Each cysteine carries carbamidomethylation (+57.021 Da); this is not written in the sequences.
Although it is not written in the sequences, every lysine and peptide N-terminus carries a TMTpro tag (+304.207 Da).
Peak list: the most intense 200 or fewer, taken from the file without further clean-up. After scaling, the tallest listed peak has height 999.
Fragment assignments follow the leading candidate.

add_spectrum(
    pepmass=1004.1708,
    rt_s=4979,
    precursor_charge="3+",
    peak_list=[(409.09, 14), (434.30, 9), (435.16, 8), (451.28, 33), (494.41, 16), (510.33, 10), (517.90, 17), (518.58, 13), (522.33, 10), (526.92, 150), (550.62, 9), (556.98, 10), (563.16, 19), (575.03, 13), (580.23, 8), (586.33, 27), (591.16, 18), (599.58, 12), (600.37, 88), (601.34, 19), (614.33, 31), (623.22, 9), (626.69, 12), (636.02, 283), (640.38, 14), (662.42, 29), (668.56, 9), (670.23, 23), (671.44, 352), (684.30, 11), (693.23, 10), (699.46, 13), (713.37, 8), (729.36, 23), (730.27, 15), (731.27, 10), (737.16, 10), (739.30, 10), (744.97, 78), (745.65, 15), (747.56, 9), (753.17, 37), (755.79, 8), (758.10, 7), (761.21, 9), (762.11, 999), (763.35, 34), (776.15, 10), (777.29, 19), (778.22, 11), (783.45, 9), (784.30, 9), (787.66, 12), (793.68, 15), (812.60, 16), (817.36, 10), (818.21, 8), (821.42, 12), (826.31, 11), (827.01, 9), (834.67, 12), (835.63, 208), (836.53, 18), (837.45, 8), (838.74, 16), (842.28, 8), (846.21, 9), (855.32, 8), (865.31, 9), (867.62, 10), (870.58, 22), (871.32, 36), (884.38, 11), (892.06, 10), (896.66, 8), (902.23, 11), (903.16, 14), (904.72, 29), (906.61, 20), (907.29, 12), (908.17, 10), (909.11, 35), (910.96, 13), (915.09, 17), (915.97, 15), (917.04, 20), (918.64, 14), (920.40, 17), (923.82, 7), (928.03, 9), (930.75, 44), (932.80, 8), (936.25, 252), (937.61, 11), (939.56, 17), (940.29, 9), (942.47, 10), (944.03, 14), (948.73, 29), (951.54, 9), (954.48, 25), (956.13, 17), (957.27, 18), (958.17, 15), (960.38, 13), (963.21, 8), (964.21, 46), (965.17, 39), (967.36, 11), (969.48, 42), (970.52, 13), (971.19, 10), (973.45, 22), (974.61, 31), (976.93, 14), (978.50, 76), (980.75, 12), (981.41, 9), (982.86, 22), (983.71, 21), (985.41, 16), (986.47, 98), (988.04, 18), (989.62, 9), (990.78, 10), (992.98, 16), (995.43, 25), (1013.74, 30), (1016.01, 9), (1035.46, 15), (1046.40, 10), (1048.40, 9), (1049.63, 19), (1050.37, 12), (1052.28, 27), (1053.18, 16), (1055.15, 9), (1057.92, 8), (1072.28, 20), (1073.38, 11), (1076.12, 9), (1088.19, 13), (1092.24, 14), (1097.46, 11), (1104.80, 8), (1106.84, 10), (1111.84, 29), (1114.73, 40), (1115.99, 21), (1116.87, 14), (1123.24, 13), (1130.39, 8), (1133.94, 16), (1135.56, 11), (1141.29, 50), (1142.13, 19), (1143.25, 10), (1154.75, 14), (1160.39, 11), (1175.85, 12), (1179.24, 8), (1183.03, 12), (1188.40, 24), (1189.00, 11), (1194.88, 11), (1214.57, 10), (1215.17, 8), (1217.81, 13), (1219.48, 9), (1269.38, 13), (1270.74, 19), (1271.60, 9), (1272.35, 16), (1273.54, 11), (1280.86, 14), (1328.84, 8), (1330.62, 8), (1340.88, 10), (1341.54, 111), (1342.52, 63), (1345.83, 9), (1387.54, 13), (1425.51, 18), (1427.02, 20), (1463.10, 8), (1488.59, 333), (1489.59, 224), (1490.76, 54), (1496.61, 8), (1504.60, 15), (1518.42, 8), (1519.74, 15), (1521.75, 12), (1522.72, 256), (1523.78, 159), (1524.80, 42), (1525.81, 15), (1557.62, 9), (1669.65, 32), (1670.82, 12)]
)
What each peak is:
m/z 451.28: y1+
m/z 614.33: y2+
m/z 729.36: y3+
m/z 1114.73: y7+
m/z 1522.72: y11+
m/z 762.11: y11++
m/z 1669.65: y12+
m/z 835.63: y12++
m/z 662.42: b3+
m/z 1052.28: b6+
m/z 526.92: b6++
m/z 600.37: b7++
m/z 636.02: b8++
m/z 1341.54: b9+
m/z 671.44: b9++
m/z 1488.59: b10+
m/z 744.97: b10++
m/z 995.43: y6-H2O+
m/z 1053.18: b6+ 13C
m/z 1342.52: b9+ 13C
m/z 1489.59: b10+ 13C
m/z 1523.78: y11+ 13C
m/z 1670.82: y12+ 13C
Interpretation: EEVDQM[Oxidation]FAAFPPDVTGNLDYK
How sure: firm
Mods: oxidation on M6; Formula: C123[13C]14H206N26[15N]4O43S; Matched intensity: 54%; Bond coverage: 10 of 20; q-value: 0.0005; Organism: Homo sapiens; Neutral mass: 3009.491 Da

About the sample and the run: organism=Homo sapiens. Protease: trypsin. For these measurements the instrument was Orbitrap Fusion Lumos and fragmentation was done by CID. Fragment m/z values are accurate only to about 0.5.